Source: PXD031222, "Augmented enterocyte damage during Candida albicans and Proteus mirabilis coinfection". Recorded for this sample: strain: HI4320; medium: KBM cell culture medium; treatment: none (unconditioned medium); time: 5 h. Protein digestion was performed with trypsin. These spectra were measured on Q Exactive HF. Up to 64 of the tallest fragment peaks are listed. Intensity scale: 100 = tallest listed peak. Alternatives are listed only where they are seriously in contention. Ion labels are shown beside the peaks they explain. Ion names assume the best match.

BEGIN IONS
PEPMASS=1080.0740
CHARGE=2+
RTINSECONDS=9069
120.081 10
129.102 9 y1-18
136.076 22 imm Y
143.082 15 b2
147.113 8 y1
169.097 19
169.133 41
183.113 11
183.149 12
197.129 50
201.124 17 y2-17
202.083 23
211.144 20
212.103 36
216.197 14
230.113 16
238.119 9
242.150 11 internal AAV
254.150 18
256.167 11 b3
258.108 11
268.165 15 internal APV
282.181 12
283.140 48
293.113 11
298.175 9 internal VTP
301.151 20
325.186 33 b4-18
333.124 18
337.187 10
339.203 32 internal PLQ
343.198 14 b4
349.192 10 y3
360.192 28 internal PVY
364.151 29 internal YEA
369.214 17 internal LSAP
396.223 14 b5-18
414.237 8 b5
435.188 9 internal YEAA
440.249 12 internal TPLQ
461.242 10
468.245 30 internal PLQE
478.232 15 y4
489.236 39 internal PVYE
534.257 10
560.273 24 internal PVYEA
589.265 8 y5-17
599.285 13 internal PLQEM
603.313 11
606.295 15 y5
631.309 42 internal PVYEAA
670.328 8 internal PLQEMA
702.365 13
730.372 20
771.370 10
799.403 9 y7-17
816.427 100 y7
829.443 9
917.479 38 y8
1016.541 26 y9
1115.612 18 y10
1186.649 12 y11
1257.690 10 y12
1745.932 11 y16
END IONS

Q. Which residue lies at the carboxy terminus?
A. Lysine, written K.

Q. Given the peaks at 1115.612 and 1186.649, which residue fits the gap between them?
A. The gap equals 71.037 and corresponds to alanine (A), which has a residue mass of 71.037.

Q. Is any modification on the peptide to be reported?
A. None to report.

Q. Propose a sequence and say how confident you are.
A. AALSAPVYEAAVVTPLQEMAK (99%)